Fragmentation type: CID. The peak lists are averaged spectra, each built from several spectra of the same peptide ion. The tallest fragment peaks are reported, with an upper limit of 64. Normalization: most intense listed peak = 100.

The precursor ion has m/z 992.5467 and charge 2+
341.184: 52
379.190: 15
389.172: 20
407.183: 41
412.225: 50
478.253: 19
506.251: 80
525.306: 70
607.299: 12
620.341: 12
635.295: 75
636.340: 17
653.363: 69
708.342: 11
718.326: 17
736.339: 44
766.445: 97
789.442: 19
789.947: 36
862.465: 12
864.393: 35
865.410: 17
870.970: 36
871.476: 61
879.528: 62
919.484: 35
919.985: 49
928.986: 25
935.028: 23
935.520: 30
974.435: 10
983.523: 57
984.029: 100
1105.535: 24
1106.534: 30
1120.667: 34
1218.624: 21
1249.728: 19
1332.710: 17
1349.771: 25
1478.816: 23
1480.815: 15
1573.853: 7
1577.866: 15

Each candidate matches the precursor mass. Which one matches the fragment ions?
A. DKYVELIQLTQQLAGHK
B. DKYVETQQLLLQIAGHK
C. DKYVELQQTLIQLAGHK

Final answer: B, DKYVETQQLLLQIAGHK. b and y ions matched to peaks: 14 for A, 21 for B and 18 for C.

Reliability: 99%
Matched peaks: 984.029 is p-NH3++ | 766.445 is y_7+ | 506.251 is b_4+ | 635.295 is b_5+ | 525.306 is y_5+ | 653.363 is y_6+ | 879.528 is y_8+ | 871.476 is y_15++ 13C | 983.523 is p-H2O++ | 341.184 is y_3+ | 412.225 is y_4+ | 919.985 is b_16++ 13C | 736.339 is b_6+ | 407.183 is b_3+ | 870.970 is y_15++ | 789.947 is y_14++ 13C | 864.393 is b_7+ | 919.484 is b_16++ | 1120.667 is y_10+ | 1106.534 is b_9+ 13C | 935.520 is y_16++ 13C | 1349.771 is y_12+ | 1105.535 is b_9+ | 935.028 is y_16++ | 1478.816 is y_13+ | 1218.624 is b_10+ | 389.172 is b_3-H2O+ | 478.253 is a_4+ | 789.442 is y_14++ | 636.340 is y_6-NH3+ | 718.326 is b_6-H2O+ | 865.410 is b_7+ 13C | 1577.866 is y_14+ | 379.190 is a_3+ | 862.465 is y_15-NH3++ | 607.299 is a_5+ | 708.342 is a_6+ | 974.435 is b_8-H2O+